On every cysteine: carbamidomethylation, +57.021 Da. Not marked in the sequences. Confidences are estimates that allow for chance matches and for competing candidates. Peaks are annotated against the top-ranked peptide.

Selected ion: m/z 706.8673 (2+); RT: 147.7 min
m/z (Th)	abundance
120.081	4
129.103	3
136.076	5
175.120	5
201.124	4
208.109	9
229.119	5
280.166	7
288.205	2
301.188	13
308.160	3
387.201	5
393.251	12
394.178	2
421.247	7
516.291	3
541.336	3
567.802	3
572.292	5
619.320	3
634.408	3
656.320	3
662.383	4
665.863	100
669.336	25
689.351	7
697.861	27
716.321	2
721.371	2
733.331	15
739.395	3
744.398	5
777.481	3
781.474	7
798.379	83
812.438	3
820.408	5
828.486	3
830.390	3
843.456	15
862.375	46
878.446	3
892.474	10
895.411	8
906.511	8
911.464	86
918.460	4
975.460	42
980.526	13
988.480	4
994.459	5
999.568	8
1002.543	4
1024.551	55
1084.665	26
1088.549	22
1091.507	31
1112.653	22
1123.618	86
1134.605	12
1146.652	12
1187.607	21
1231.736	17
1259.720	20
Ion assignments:
175.120  y1
733.331  y5
862.375  y6
975.460  y7
1088.549  y8
1187.607  y9
669.336  y5-CH4SO
716.321  y5-NH3
798.379  y6-CH4SO
911.464  y7-CH4SO
1024.551  y8-CH4SO
1123.618  y9-CH4SO
208.109  b2-H2O
308.160  b3-NH3
421.247  b4-NH3
662.383  b6-H2O
697.861  p-H2O 2+
120.081  imm. F
136.076  imm. Y
Match: QPVLIEFM(ox)TYR
Chance of being right: 99%
Also possible: none
PTMs: oxidation on M8 | Formula: C65H101N15O18S | Precursor mass error: +2.2 ppm | Explained intensity: 55% | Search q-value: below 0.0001 | Neutral mass: 1411.720 Da

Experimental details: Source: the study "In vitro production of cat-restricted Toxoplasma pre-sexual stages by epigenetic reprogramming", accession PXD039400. The study's record names Homo sapiens and Toxoplasma gondii RH. enzyme=trypsin. Mass spectrometer: Q Exactive HF.